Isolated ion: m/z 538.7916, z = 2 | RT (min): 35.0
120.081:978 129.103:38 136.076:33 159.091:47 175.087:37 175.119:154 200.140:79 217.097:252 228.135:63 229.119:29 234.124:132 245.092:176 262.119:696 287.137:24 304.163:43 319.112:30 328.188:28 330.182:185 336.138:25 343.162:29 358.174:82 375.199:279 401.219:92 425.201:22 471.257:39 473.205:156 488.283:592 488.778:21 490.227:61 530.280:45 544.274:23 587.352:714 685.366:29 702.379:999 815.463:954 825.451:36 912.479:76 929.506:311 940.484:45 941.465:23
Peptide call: FNLDVLAER
ID confidence: near certain
Also possible: none found
PTMs: none | Backbone bonds with an ion: 8 of 8 | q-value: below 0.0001 | Protein match: Alpha/beta hydrolase fold protein (Celly_1940, F0RD61) | Measured neutral mass: 1075.569 Da
Explained peaks:
120.081 978 F immonium
129.103 38 n/a
136.076 33 n/a
159.091 47 n/a
175.087 37 n/a
175.119 154 y1
200.140 79 internal-NL-CO
217.097 252 n/a
228.135 63 internal-NL
229.119 29 internal-LD
234.124 132 a2
245.092 176 b2-NH3
262.119 696 b2
287.137 24 y2-NH3
304.163 43 y2
319.112 30 n/a
328.188 28 internal-LDV
330.182 185 n/a
336.138 25 n/a
343.162 29 internal-NLD
358.174 82 b3-NH3
375.199 279 b3
401.219 92 n/a
425.201 22 n/a
471.257 39 y4-NH3
473.205 156 b4-NH3
488.283 592 y4
488.778 21 n/a
490.227 61 b4
530.280 45 precursor-NH3^2
544.274 23 n/a
587.352 714 y5
685.366 29 n/a
702.379 999 b6
815.463 954 y7
825.451 36 n/a
912.479 76 y8-NH3
929.506 311 y8
940.484 45 n/a
941.465 23 n/a

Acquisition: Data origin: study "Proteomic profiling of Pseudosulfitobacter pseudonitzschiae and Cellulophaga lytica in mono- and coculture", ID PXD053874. Species in the dataset: Cellulophaga lytica and Pseudosulfitobacter pseudonitzschiae. Recorded for this sample: material: cells from agar colonies; medium: RMAR agar (1.2% agar). Digested with trypsin. For these measurements the instrument was Orbitrap Exploris 480 and fragmentation was done by HCD.